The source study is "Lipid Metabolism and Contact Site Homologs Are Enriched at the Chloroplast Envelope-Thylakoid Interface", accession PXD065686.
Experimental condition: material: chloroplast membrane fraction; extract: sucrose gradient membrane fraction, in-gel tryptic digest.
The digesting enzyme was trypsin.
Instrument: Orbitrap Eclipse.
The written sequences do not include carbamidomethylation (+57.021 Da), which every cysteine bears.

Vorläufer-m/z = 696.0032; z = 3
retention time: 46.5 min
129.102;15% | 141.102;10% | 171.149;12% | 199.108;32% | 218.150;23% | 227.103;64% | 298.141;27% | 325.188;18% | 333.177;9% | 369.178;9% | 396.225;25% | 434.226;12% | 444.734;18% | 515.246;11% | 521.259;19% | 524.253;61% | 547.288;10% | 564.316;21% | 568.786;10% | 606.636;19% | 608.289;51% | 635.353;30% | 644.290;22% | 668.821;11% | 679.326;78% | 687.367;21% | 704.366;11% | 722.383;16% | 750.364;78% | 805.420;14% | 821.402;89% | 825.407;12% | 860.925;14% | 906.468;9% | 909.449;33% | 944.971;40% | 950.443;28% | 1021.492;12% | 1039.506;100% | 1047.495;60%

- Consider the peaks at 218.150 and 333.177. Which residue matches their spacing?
  The distance between the peaks is 115.027, which fits the residue mass of aspartate (D), 115.027.

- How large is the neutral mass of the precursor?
  2084.988 Da, from (m/z − 1.00728) × 3.

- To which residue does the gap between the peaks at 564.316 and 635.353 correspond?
  The spacing of 71.037 matches alanine (A), whose residue mass is 71.037.

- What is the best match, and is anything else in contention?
    APLNPAASTTDPEAAASSTDAK - firm

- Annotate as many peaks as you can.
  129.10 y1-H2O+, 141.10 a2+, 199.11 internal-PE-CO, 218.15 y2+, 227.10 internal-PE, 298.14 internal-PEA, 325.19 internal-PLN, 333.18 y3+, 369.18 internal-PEAA, 396.23 b4+, 434.23 y4+, 515.25 y11-H2O++, 521.26 y5+, 524.25 y11++, 547.29 b6-NH3+, 564.32 b6+, 608.29 y6+, 635.35 b7+, 679.33 y7+, 722.38 b8+, 750.36 y8+, 805.42 b9-H2O+, 821.40 y9+, 906.47 b10-H2O+, 950.44 y10+, 1021.49 b11-H2O+, 1039.51 b11+, 1047.50 y11+

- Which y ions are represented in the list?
  y2, y3, y4, y5, y6, y7, y8, y9, y10 and y11.